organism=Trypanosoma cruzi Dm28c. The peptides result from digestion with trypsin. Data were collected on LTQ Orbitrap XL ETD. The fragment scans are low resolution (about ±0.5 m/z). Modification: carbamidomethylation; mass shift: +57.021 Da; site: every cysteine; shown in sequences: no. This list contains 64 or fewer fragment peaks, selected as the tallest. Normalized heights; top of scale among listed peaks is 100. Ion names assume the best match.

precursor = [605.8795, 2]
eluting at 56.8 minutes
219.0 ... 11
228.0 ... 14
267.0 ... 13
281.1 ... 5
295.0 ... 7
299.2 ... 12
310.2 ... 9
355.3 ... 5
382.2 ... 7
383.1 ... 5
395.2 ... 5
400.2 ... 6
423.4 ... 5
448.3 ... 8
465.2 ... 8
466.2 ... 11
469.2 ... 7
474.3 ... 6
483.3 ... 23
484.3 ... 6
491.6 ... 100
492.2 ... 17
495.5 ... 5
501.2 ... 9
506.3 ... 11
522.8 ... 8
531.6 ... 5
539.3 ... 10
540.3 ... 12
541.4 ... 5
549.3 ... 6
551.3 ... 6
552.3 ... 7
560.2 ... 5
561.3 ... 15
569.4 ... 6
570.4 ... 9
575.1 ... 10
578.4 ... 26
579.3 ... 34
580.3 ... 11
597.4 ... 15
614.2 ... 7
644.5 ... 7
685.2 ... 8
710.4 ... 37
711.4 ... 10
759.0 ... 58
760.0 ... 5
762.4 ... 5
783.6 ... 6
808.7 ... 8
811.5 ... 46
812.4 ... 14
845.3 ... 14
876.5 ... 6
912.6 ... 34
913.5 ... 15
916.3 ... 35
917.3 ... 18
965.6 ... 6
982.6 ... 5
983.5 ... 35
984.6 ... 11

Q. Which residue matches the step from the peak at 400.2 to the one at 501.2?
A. A difference of 101.0 is observed; it matches threonine (T), residue mass 101.0.

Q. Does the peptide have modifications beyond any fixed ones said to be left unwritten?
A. Negative.

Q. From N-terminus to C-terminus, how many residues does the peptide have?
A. 11 amino acid residues.

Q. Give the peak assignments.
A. 597.4 -> y5; 710.4 -> y6 +I; 811.5 -> y7 +T; 912.6 -> y8 +T; 983.5 -> y9 +A; 492.2 -> y9^2; 549.3 -> y10^2 +N; 228.0 -> b2 +IN; 400.2 -> b4 +AT; 501.2 -> b5 +T; 614.2 -> b6 +I; 965.6 -> y9-H2O; 540.3 -> y10-H2O^2; 281.1 -> b3-H2O; 382.2 -> b4-H2O; 299.2 -> b3 or y5^2; 812.4 -> y7+i; 913.5 -> y8+i; 984.6 -> y9+i

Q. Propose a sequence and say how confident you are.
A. INATTIPVLLR [99%]

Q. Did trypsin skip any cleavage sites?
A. Zero missed sites.

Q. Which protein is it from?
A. PCI domain-containing protein (TCDM_05619, V5BDS8), residues 32 to 42.

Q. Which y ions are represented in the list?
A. y5, y6, y7, y8, y9 and y10.